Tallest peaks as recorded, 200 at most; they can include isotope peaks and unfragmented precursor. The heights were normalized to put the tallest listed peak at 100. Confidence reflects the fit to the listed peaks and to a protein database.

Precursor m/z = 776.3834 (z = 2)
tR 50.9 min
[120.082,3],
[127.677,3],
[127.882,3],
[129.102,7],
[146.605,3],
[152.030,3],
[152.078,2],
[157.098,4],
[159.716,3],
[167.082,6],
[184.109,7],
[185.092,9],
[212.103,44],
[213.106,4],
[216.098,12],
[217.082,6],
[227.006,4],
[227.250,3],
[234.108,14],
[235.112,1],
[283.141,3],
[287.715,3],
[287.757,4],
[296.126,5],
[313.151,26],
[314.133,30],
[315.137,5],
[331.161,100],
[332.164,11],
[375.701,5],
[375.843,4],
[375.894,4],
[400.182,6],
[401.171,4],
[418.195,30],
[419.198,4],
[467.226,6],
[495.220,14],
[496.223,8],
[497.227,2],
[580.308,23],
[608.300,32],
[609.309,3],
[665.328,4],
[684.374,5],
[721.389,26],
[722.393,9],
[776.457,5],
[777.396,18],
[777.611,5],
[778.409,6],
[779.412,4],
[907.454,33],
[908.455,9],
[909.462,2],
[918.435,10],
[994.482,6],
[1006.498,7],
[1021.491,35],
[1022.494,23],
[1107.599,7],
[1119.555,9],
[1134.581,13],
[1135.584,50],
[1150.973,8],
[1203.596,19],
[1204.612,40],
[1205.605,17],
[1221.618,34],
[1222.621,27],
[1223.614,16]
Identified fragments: 234.11 y2, 331.16 y3, 418.20 y4, 495.22 b4, 608.30 b5, 721.39 b6, 778.41 b7, 907.45 b8, 1021.49 b9, 1134.58 b10, 1221.62 b11, 216.10 y2-H2O, 217.08 y2-NH3, 313.15 y3-H2O, 314.13 y3-NH3, 400.18 y4-H2O, 401.17 y4-NH3, 1203.60 b11-H2O, 467.23 a4, 580.31 a5, 157.10 internal-SP-CO, 167.08 internal-SP-H2O, 184.11 internal-PN-CO, 185.09 internal-SP, 212.10 internal-PN, 213.11 internal-PN isotope, 235.11 y2 isotope, 315.14 y3-NH3 isotope, 332.16 y3 isotope, 419.20 y4 isotope, 496.22 b4 isotope, 497.23 b4 2nd isotope, 609.31 b5 isotope, 722.39 b6 isotope, 779.41 b7 isotope, 908.46 b8 isotope, 909.46 b8 2nd isotope, 1022.49 b9 isotope, 1222.62 b11 isotope, 1223.61 b11 2nd isotope
Proposed sequence: LEDHILGENISPNT (99%)
Modified residues: none
Chemical formula: C66H106N18O25
Calculated monoisotopic mass: 1550.7577 Da
Precursor mass error: -3.5 ppm
Intensity explained: 73%
Bond coverage: 9 of 13
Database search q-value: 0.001
From protein: DENN domain-containing protein 4C (DENND4C, Q5VZ89)
Protein positions: 1403-1416
Precursor neutral mass: 1550.752 Da
Order not fixed by the main ion series: L1-H4, N13-T14

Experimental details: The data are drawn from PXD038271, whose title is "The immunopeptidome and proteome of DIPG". Sampled organism(s): Homo sapiens. Recorded for this sample: strain: SU-DIPG35; material: cultured cells; health: diffuse intrinsic pontine glioma; medium: tumor stem medium; extract: HLA-A2 peptide pull-down (BB7.2); method: Q Exactive Plus, nanoLC-MS/MS DDA. Enzyme field: none; sample not digested.